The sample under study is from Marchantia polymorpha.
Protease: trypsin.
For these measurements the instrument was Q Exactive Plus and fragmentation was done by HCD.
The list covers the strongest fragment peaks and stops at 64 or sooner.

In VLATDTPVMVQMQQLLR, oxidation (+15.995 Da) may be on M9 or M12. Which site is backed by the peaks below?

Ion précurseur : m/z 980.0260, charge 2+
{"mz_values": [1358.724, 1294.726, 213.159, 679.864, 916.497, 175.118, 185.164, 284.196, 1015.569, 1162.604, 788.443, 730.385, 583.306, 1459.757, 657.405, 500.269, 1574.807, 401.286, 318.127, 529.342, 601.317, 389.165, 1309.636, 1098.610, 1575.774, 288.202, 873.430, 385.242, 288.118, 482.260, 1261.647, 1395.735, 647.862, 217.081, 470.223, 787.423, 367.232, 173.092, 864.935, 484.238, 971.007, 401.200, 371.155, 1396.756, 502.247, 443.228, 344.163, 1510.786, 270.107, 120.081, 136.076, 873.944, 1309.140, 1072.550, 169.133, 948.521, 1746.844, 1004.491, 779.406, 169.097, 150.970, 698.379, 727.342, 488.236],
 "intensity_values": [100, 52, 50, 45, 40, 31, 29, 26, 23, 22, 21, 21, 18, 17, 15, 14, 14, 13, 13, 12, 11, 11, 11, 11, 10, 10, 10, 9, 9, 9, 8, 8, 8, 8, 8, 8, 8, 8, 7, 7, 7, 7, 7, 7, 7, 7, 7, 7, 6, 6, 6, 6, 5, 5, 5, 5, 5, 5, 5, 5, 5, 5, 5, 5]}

Agreement with y6 at 788.443, y7 at 916.497 and y8 at 1015.569 is found for M9 but not for M12. Position of the modification: M9. Written out: VLATDTPVM(ox)VQMQQLLR.

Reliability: 0.99
Peaks accounted for: 175.118 is y1; 288.202 is y2; 401.286 is y3; 529.342 is y4; 657.405 is y5; 788.443 is y6; 916.497 is y7; 1015.569 is y8; 1162.604 is y9; 1358.724 is y11; 679.864 is y11^2+; 1459.757 is y12; 730.385 is y12^2+; 1574.807 is y13; 873.944 is y15^2+; 213.159 is b2; 284.196 is b3; 385.242 is b4; 500.269 is b5; 601.317 is b6; 1098.610 is y9-CH4SO; 1294.726 is y11-CH4SO; 647.862 is y11-CH4SO^2+; 864.935 is y15-H2O^2+; 367.232 is b4-H2O; 482.260 is b5-H2O; 583.306 is b6-H2O; 185.164 is a2; 971.007 is parent-H2O^2+; 173.092 is internal AT; 217.081 is internal TD; 270.107 is internal ATD-H2O; 288.118 is internal ATD; 318.127 is internal TDT; 344.163 is internal PVM(ox); 389.165 is internal ATDT; 401.200 is internal LATD; 443.228 is internal PVM(ox)V